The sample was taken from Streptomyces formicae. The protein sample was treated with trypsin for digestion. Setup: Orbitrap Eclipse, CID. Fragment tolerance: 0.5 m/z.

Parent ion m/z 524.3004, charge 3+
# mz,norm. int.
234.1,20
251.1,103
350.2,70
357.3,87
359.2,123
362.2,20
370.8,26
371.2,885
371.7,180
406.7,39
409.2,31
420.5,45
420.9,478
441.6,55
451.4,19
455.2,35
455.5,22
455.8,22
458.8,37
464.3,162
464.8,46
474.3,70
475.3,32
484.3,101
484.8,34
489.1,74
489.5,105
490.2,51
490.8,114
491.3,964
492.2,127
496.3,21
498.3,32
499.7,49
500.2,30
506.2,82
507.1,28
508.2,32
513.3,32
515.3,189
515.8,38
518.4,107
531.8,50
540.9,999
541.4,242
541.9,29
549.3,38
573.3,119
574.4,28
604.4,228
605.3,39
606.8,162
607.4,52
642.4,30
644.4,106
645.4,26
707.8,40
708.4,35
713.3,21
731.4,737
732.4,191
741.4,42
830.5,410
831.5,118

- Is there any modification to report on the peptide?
  Yes, it has a TMTpro tag on the N-terminus.

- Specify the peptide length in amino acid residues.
  Number of residues: 12.

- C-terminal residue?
  R, that is, arginine.

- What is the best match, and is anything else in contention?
  [TMTpro]-ADLHVSAVDALR
Confidence: 99%
Alternative assignments: none

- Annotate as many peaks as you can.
  540.9 is y10²⁺ | 491.3 is b2 | 371.2 is b4²⁺ | 731.4 is y7 | 420.9 is b5²⁺ | 830.5 is y8 | 604.4 is b3 | 732.4 is y7+i | 464.3 is b6²⁺ | 606.8 is b9²⁺ | 492.2 is b2+i | 359.2 is y3 | 573.3 is y5 | 831.5 is y8+i | 490.8 is b7-H2O²⁺ | 518.4 is precursor-H2O³⁺ | 644.4 is y6 | 484.3 is y9²⁺ | 357.3 is y7-H2O²⁺ | 474.3 is y4 | 499.7 is b7²⁺ | 741.4 is b4 | 605.3 is b3+i | 549.3 is b8²⁺ | 642.4 is b10²⁺ | 574.4 is y5+i | 645.4 is y6+i